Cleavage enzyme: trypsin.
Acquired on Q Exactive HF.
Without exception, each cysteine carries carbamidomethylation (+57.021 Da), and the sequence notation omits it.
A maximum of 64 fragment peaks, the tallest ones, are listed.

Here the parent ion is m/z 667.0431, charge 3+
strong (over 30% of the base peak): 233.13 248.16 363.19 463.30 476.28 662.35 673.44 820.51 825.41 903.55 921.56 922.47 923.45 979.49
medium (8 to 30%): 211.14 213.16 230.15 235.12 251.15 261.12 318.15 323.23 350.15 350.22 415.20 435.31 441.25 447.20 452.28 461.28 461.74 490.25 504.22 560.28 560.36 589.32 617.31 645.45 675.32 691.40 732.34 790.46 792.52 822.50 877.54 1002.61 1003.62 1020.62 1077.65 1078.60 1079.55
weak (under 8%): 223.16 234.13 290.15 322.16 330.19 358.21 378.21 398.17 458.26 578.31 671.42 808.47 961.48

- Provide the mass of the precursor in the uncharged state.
  The value is 1998.107 Da, the product of (m/z − 1.00728) and 3.

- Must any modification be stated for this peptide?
  The answer is no.

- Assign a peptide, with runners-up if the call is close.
  LVIHPLFTVGPYWLDTK
How sure: 99%

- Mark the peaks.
  979.49 → y8
903.55 → b8-H2O
662.35 → y5
248.16 → y2
463.30 → b4
825.41 → y6
921.56 → b8
922.47 → y7
820.51 → b7
363.19 → y3
233.13 → int PY-CO
673.44 → b6
461.74 → y7++
435.31 → a4
261.12 → int PY
447.20 → int PYW
675.32 → int PYWLD
318.15 → int GPY
1077.65 → b10
213.16 → b2
350.15 → int YW
251.15 → int IH
792.52 → a7
452.28 → b8-H2O++
1003.62 → b9-H2O iso1
211.14 → int PL
461.28 → b8++
1002.61 → b9-H2O
504.22 → int GPYW
235.12 → int HP
415.20 → int WLD
1020.62 → b9
230.15 → y2-H2O
350.22 → int VIH
560.36 → b5
645.45 → a6
490.25 → y8++
223.16 → int IH-CO
322.16 → int YW-CO
358.21 → int PLF
961.48 → y8-H2O
458.26 → y4-H2O